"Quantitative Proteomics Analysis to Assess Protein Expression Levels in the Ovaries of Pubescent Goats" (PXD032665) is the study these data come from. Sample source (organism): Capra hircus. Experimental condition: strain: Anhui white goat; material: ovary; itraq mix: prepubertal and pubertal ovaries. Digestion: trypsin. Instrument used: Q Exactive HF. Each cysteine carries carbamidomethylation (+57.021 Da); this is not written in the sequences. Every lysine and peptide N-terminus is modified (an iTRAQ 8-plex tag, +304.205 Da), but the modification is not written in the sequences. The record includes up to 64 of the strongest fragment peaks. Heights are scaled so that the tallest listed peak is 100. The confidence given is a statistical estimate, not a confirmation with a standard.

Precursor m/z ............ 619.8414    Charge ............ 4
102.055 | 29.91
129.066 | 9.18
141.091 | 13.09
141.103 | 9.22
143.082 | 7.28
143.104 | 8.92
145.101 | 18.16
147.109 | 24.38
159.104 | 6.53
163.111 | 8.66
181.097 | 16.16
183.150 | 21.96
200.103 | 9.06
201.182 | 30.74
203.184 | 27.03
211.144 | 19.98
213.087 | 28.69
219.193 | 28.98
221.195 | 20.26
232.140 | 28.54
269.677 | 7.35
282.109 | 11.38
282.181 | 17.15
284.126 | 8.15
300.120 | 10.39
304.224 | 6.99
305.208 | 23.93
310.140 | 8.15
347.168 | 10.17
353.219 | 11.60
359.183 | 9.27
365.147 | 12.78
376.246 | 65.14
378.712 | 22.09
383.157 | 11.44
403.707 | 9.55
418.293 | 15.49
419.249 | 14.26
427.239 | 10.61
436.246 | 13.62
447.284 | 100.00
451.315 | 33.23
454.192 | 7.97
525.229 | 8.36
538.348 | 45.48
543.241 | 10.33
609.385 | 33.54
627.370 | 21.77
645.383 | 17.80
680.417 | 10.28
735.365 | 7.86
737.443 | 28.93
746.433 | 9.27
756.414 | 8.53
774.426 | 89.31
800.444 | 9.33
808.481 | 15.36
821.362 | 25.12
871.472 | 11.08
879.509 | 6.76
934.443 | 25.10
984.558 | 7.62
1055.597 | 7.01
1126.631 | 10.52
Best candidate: AAPTEPLAAPDSTAAAGAASK
Chance of being right: 99%
Next best: none
Molecular formula: C93[13C]14H178N28[15N]2O36; Precursor error: -2.6 ppm; Bond coverage: 15 of 20; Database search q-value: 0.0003; Source protein: Triokinase/FMN cyclase (TKFC, A0A452FQN0); Position in protein: 399-419; Taxon: Capra hircus; Order not shown by the fragments: P3-T4, P10-A14
Ions assigned: immonium E = 102.055; int. AG = 129.066; int. AA = 143.082; int. PL-CO = 183.150; int. AAG = 200.103; int. PL = 211.144; int. PD = 213.087; y2^2+ = 269.677; int. PDS-H2O = 282.109; int. PLA = 282.181; int. PDS = 300.120; int. PLAA = 353.219; b1 = 376.246; b2 = 447.284; y1 = 451.315; y2 = 538.348; int. PDSTAA = 543.241; y3 = 609.385; b4-H2O = 627.370; b4 = 645.383; y4 = 680.417; y5 = 737.443; a5 = 746.433; b5-H2O = 756.414; b5 = 774.426; y6 = 808.481; b6 = 871.472; y7 = 879.509; b7 = 984.558; b8 = 1055.597; b9 = 1126.631